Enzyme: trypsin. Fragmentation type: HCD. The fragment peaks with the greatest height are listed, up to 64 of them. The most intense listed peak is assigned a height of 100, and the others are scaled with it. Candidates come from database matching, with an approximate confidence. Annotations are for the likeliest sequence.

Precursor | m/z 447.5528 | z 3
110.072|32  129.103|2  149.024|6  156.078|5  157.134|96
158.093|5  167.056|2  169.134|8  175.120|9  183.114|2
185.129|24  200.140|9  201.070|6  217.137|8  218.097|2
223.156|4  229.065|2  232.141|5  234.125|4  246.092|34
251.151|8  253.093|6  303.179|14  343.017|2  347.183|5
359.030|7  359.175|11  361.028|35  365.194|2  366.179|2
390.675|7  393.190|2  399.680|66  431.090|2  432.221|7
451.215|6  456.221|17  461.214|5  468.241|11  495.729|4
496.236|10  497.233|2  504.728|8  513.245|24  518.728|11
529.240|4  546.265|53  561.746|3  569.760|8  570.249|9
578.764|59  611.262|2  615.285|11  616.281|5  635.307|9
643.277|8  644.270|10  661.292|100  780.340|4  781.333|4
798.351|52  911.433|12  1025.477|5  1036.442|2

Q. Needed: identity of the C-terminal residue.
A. The residue is arginine (R).

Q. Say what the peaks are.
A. 110.072 imm. H | 157.134 a2 | 158.093 y1-NH3 | 175.120 y1 | 185.129 b2 | 218.097 internal-MN-CO | 223.156 internal-LH-CO | 232.141 y2 | 246.092 internal-MN | 251.151 internal-LH | 253.093 internal-HN(deam) | 303.179 y3 | 359.175 internal-LMN | 365.194 internal-NLH | 366.179 internal-LHN(deam) | 390.675 y7-H2O++ | 399.680 y7++ | 432.221 y4 | 456.221 y8++ | 496.236 internal-MNLH | 504.728 y9-NH3++ | 513.245 y9++ | 529.240 y5-NH3 | 546.265 y5 | 569.760 y10-H2O++ | 570.249 y10-NH3++ | 578.764 y10++ | 635.307 y11++ | 643.277 y6-H2O | 644.270 y6-NH3 | 661.292 y6 | 780.340 y7-H2O | 798.351 y7 | 911.433 y8 | 1025.477 y9

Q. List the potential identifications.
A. ALMNLHN(deam)NEAGR (99%)

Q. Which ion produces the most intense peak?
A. At m/z 661.292: y6, corresponding to the last 6 residues (NNEAGR), charge 1+.

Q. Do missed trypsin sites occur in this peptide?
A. Zero.

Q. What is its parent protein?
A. Protein Wnt-4 (WNT4, P56705), residues 184 to 195.

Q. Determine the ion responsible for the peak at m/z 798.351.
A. The signal at m/z 798.351 corresponds to y7, namely the last 7 residues (HNNEAGR), charge 1+.